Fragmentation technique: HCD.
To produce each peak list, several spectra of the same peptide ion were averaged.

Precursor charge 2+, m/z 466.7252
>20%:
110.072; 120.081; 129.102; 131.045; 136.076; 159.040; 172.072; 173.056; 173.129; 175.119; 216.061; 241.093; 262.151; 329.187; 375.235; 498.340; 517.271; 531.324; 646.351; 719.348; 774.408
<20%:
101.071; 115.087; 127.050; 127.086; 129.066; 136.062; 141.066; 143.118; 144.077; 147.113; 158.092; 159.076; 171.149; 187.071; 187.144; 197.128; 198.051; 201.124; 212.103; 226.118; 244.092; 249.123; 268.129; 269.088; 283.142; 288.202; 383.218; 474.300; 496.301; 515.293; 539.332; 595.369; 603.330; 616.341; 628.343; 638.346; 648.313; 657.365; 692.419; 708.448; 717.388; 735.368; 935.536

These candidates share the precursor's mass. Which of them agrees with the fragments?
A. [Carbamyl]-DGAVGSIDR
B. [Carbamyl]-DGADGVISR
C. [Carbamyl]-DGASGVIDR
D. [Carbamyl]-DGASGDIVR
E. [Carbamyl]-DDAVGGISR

[Carbamyl]-DGADGVISR, choice B.

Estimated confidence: very high
Identified fragments:
131.045: a1
158.092: y1-NH3
159.040: b1
175.119: y1
198.051: b2-H2O
216.061: b2
244.092: int. GAD
262.151: y2
269.088: b3-H2O
375.235: y3
474.300: y4
531.324: y5
628.343: y6-H2O
646.351: y6
717.388: y7
774.408: y8